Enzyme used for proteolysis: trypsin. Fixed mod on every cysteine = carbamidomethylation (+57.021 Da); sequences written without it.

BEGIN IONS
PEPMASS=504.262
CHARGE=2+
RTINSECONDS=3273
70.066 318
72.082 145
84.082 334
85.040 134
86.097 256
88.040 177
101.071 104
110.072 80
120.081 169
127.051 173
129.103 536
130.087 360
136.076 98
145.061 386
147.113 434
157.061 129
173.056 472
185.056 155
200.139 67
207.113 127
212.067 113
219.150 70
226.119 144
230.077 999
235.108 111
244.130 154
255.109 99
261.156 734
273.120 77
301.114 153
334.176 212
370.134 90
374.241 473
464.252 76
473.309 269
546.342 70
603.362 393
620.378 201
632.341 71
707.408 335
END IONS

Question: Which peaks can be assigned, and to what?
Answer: 147.11 = y1 +K, 261.16 = y2 +N, 374.24 = y3 +I, 473.31 = y4 +V, 620.38 = y5 +F, 707.41 = y6 +S, 173.06 = b2 +DG, 230.08 = b3 +G, 301.11 = b4 +A, 129.10 = y1-18, 130.09 = y1-17, 244.13 = y2-17, 212.07 = b3-18, 370.13 = b5-18, 88.04 = a1, 145.06 = a2, 273.12 = a4, 207.11 = internal SF-28, 235.11 = internal SF, 334.18 = internal SFV, 72.08 = immonium V, 84.08 = immonium K-17, 86.10 = immonium L/I, 120.08 = immonium F

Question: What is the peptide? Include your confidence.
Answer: DGGASFVINK
Confidence: 99%
Next best: none close

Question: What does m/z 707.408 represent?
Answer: The signal at m/z 707.408 is annotated y6: the last 6 residues (SFVINK), charge 1+.

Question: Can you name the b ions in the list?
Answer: b2, b3 and b4.

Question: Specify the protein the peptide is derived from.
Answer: Amino acid ABC transporter substrate-binding protein (HG562_04725, A0AAE7P9K7, Helicobacter pylori), residues 212 to 221; the same sequence is also encoded elsewhere (other genes: 31).

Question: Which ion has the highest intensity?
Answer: The ion at m/z 230.077 is b3, corresponding to the first 3 residues (DGG), charge 1+.